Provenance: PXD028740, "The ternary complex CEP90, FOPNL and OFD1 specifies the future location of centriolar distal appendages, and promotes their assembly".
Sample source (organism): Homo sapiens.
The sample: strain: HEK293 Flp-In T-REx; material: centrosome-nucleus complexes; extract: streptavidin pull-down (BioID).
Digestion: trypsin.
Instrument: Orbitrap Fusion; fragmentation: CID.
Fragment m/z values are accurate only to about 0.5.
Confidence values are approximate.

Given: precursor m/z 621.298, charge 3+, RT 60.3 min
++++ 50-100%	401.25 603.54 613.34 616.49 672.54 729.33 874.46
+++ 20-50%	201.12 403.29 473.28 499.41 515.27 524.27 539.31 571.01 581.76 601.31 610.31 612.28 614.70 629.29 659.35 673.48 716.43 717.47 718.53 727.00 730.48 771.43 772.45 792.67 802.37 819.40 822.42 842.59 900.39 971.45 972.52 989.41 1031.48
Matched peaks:
| m/z | ion |
|---|---|
| 401.25 | y3 |
| 629.29 | y5 |
| 716.43 | y6 |
| 874.46 | y8 |
| 989.41 | y9 |
| 201.12 | b2 |
Potential peptides:
* SLSAEQGVTDGTSDIPER, 0.99
Chemical formula: C75H124N22O33
Theoretical neutral mass: 1860.8701 Da
Backbone bonds with an ion: 6 of 17
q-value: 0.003
Protein match: Chromodomain-helicase-DNA-binding protein 6 (CHD6, Q8TD26)
Location: 1319-1336
Organism: Homo sapiens
Neutral mass: 1860.872 Da
Order not fixed by the main ion series: S1-L2, S3-T9, G11-T12, D14-I15, P16-R18